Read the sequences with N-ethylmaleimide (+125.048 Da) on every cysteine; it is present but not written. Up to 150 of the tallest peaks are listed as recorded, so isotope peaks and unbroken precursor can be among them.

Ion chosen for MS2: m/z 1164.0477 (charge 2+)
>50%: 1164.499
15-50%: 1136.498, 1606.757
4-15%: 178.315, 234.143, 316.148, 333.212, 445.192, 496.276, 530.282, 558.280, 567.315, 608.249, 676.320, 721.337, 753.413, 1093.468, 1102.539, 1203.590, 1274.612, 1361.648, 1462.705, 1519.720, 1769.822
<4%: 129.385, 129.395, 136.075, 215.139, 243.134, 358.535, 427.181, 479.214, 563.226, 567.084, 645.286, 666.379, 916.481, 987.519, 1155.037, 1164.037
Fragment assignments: [(234.14, "y2 +SK"), (333.21, "y3 +V"), (496.28, "y4 +Y"), (567.32, "y5 +A"), (666.38, "y6 +V"), (753.41, "y7 +S"), (916.48, "y8 +Y"), (987.52, "y9 +A"), (1102.54, "y10 +D"), (1203.59, "y11 +T"), (1274.61, "y12 +A"), (1361.65, "y13 +S"), (1462.71, "y14 +T"), (1519.72, "y15 +G"), (1606.76, "y16 +S"), (1769.82, "y17 +Y"), (243.13, "b2 +LE"), (445.19, "b4 +SD"), (558.28, "b5 +L"), (721.34, "b6 +Y"), (427.18, "b4-18"), (215.14, "a2"), (530.28, "a5"), (1155.04, "precursor-18(2+)"), (316.15, "SDL internal"), (479.21, "SDLY internal"), (136.08, "immonium Y")]
Sequence: LESDLYSGTSATDAYSVAYVSK (almost certain)
Mods: none
Molecular formula: C102H155N23O39
Share of listed intensity explained: 51%
Bonds covered: 18 of 21
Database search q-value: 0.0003
Neutral mass: 2326.081 Da

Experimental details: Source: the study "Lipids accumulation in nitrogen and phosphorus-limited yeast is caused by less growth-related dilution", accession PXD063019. Species in the dataset: Yarrowia lipolytica and Rhodotorula toruloides. The sample: strain: IFO0880; material: cells; method: label-free data-dependent acquisition, Orbitrap Fusion Lumos. Peptides were produced with trypsin as the protease. Which fragmentation method? HCD.